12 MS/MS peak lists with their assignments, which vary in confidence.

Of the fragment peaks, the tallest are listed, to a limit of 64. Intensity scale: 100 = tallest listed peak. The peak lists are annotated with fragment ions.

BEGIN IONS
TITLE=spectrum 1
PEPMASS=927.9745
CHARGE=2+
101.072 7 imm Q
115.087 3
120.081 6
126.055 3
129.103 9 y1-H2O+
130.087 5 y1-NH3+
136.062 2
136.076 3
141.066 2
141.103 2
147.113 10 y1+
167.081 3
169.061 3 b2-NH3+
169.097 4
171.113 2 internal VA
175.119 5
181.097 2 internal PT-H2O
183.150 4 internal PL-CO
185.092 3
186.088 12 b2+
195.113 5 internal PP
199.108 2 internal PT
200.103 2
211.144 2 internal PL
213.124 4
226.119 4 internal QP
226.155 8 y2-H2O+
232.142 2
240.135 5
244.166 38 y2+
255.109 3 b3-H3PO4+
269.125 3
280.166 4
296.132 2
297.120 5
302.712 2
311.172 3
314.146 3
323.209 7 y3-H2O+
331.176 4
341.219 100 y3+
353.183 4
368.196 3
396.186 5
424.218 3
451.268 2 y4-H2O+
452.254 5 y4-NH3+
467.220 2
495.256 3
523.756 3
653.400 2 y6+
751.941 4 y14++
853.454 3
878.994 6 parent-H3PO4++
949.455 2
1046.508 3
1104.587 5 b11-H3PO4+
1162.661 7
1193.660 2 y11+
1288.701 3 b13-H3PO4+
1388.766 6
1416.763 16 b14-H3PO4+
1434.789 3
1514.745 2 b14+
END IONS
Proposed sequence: ANS(ph)PLVARPTDALQPPK
P(correct): 98%

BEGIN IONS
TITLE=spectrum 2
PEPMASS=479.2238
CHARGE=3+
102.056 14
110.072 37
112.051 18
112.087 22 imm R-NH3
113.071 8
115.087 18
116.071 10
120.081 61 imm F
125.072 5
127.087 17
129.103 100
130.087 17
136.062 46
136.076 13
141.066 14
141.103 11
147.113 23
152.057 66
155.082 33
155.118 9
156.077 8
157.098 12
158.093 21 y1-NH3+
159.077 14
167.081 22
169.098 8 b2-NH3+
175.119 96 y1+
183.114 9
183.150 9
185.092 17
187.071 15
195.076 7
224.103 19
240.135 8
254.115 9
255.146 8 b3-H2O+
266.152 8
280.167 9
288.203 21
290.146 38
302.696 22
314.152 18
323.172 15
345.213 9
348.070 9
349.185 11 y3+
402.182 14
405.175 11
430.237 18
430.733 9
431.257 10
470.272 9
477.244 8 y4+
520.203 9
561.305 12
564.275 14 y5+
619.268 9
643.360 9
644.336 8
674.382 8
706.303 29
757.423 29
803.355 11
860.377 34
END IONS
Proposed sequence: KGSIGTFT(ph)SQSSR
P(correct): 40%
Also possible: KGSIGT(ph)FTSQSSR, 35%; KGS(ph)IGTFTSQSSR, 15%
The doubt is over which residue is modified.

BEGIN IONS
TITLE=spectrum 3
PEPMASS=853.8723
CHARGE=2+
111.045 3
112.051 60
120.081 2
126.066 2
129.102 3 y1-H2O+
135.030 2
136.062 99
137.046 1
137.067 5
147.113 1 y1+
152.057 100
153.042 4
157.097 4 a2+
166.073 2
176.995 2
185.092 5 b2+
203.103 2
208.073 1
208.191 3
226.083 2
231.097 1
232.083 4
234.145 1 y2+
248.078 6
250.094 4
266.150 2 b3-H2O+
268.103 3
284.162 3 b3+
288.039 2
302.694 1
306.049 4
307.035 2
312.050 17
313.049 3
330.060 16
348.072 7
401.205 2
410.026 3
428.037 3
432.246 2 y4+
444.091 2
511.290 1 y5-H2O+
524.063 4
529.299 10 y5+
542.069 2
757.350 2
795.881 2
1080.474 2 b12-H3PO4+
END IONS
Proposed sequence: SPVSSSGGHNTS(ph)PPTSK
P(correct): 65%
Also possible: SPVSSSGGHNT(ph)SPPTSK, 15%
The doubt is over which residue is modified.

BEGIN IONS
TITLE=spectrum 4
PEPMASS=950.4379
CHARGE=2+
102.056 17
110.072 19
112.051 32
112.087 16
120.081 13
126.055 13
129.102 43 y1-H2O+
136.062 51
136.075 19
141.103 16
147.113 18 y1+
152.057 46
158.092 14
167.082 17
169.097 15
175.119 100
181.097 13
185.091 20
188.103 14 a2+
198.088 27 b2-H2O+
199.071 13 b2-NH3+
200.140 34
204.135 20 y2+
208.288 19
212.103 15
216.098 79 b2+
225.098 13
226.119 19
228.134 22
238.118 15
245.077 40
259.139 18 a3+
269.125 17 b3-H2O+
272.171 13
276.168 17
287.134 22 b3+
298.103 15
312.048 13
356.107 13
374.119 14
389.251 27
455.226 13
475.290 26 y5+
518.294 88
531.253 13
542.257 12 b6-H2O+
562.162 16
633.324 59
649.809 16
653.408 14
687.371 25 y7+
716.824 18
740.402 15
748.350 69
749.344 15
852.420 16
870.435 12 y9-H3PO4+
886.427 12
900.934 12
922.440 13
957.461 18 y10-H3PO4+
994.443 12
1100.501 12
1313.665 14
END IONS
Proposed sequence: NTASSVATLSS(ph)NPDGTLGK
P(correct): 60%
Also possible: NTASSVATLS(ph)SNPDGTLGK, 20%
The doubt is over which residue is modified.

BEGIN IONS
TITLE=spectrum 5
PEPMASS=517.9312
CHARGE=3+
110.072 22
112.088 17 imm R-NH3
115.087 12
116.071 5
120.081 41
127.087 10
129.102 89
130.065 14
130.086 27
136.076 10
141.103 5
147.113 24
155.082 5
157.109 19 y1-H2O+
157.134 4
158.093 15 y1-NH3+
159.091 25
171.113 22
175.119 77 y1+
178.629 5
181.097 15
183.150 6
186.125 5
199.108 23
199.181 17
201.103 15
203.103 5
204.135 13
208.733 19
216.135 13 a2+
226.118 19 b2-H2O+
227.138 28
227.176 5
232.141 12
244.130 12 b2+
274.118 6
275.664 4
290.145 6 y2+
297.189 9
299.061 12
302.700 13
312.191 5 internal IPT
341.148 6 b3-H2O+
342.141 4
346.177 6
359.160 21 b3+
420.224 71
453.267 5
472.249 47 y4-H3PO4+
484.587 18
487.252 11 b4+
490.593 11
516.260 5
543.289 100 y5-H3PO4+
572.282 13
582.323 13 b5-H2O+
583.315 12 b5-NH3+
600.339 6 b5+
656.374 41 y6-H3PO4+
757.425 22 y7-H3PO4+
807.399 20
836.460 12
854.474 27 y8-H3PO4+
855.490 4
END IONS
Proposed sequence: KDDKIPTIAIS(ph)DR
P(correct): 99%

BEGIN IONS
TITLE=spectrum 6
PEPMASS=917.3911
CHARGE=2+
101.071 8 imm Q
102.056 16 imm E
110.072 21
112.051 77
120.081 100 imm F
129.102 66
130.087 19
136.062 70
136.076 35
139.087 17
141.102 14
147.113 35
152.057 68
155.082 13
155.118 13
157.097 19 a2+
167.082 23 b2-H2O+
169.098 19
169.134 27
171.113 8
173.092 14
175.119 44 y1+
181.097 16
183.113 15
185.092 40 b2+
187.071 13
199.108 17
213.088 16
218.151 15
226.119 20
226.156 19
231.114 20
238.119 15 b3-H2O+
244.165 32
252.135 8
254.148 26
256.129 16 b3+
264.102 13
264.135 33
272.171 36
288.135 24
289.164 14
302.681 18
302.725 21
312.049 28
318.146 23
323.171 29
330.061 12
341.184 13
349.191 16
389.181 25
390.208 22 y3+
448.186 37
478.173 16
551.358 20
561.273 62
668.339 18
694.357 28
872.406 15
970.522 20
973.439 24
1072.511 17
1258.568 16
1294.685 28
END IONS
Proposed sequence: SPAESENSNFTS(ph)ISQR
P(correct): 30%
Also possible: SPAESENS(ph)NFTSISQR, 20%; SPAESENSNFT(ph)SISQR, 20%; SPAES(ph)ENSNFTSISQR, 10%
The doubt is over which residue is modified.

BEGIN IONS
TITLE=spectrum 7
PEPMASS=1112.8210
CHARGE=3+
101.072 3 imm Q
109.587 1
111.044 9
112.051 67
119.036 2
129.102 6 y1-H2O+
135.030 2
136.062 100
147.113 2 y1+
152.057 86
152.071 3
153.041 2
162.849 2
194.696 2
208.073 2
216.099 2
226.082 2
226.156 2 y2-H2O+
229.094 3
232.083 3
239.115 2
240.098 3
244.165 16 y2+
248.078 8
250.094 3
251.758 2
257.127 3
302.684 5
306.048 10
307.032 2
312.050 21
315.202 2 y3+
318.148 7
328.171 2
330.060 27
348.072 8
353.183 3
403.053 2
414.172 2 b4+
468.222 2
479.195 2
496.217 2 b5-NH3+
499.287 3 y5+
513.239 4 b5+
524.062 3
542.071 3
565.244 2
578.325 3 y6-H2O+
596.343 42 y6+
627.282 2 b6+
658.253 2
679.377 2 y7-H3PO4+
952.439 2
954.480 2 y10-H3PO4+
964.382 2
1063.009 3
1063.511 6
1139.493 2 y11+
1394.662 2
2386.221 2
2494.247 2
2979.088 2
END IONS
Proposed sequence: ANNNVNNNAGNNSATQSQQQQSTSST(ph)PPSAPK
P(correct): 60%
Also possible: ANNNVNNNAGNNSATQSQQQQSTS(ph)STPPSAPK, 10%; ANNNVNNNAGNNSATQSQQQQSTSS(ph)TPPSAPK, 10%; ANNNVNNNAGNNSATQSQQQQST(ph)SSTPPSAPK, 5%
The doubt is over which residue is modified.

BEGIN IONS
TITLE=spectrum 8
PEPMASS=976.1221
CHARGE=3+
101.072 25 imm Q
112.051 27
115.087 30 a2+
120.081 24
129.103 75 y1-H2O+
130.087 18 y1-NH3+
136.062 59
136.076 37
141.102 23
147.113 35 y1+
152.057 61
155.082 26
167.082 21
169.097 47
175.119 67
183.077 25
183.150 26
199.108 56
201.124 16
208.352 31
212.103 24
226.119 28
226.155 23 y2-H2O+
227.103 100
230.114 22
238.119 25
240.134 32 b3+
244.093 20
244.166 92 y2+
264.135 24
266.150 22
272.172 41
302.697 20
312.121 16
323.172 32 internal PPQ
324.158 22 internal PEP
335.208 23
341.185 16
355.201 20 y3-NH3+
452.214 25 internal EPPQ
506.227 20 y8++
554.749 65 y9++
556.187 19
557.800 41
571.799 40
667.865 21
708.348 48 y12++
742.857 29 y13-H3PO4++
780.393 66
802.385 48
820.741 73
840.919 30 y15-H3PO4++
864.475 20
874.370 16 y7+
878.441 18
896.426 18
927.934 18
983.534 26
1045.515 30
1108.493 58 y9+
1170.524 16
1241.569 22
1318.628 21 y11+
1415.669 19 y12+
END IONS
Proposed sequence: AAPEPPQETVQPVS(ph)PPLPHEDEEQPK
P(correct): 90%

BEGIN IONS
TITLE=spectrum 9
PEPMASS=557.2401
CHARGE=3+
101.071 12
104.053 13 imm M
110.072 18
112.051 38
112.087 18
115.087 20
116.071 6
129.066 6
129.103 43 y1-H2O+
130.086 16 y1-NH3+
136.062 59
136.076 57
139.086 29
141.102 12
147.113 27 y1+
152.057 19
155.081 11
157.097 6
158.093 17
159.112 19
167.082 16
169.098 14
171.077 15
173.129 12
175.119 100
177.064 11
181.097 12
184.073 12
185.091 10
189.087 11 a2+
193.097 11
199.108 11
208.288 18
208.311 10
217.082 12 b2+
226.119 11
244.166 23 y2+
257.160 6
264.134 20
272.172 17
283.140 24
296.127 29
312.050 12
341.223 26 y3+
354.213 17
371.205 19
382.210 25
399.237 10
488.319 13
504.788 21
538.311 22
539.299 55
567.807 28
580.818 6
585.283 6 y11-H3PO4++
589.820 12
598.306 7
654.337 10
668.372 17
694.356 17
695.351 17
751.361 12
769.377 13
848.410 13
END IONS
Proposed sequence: TDSVMS(ph)AENADKPPK
P(correct): 80%

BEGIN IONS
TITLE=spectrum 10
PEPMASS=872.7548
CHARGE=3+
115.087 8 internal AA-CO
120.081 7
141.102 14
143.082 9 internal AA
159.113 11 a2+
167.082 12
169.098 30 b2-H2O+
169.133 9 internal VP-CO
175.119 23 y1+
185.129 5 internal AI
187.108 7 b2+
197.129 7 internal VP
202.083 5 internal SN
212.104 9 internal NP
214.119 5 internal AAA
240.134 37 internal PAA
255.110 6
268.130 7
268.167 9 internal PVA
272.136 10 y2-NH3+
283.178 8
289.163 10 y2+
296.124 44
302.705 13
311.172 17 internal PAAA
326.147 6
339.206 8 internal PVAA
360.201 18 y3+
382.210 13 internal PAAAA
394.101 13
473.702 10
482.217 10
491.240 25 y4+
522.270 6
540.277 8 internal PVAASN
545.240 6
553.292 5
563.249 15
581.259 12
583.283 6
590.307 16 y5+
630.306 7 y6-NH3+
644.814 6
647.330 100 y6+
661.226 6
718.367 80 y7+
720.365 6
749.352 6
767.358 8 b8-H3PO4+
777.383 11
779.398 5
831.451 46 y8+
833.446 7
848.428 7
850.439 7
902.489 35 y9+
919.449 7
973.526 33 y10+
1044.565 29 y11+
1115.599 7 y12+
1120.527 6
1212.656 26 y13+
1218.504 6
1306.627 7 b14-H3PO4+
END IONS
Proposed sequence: SVPSEPST(ph)PVAASNPAAAAIAGVMANR
P(correct): 30%
Also possible: SVPSEPS(ph)TPVAASNPAAAAIAGVMANR, 20%; SVPSEPSTPVAAS(ph)NPAAAAIAGVMANR, 20%; SVPS(ph)EPSTPVAASNPAAAAIAGVMANR, 15%
The doubt is over which residue is modified.

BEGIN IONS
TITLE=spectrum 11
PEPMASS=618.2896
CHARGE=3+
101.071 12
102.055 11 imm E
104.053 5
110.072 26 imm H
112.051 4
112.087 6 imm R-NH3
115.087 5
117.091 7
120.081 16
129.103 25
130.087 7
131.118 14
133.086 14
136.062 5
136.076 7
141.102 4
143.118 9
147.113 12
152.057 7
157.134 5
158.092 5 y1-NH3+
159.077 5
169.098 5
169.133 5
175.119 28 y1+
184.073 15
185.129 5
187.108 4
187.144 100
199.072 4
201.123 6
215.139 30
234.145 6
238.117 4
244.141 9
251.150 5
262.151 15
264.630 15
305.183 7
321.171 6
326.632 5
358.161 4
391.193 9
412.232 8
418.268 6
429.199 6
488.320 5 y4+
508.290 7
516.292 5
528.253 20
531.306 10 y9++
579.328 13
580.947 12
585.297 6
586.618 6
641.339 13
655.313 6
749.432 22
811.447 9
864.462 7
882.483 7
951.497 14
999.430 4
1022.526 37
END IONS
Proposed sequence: KT(ph)S(ph)SVEPPEHIISLR
P(correct): 25%
Also possible: KT(ph)SS(ph)VEPPEHIISLR, 15%; KTS(ph)S(ph)VEPPEHIISLR, 15%
The doubt is over which residue is modified.

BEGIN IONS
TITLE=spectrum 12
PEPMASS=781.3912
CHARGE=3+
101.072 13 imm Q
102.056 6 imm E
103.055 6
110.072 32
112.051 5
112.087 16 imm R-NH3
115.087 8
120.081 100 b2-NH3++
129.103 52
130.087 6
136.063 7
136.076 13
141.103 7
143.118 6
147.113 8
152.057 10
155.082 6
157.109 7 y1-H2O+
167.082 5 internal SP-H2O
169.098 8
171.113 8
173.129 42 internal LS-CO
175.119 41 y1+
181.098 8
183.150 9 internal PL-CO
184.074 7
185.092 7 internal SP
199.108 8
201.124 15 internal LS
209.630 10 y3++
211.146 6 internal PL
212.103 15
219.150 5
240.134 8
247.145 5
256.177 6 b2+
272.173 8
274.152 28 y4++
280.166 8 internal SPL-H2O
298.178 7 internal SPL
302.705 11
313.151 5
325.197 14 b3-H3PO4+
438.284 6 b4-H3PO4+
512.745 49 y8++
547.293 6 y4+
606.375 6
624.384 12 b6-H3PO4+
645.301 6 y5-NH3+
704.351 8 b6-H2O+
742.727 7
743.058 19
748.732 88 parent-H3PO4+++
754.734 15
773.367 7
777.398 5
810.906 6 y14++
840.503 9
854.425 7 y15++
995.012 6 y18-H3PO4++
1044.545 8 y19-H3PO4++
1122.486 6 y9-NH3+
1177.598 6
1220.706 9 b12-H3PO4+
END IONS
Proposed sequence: RVS(ph)IVSPLSLADSFQDESRR
P(correct): 95%

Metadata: Species of origin: Neurospora crassa. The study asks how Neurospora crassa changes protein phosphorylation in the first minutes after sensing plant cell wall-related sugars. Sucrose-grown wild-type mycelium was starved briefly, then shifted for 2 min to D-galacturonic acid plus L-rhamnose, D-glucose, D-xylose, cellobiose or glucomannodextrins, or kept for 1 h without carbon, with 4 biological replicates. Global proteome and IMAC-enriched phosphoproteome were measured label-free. Digested with trypsin. Instrument = Q Exactive.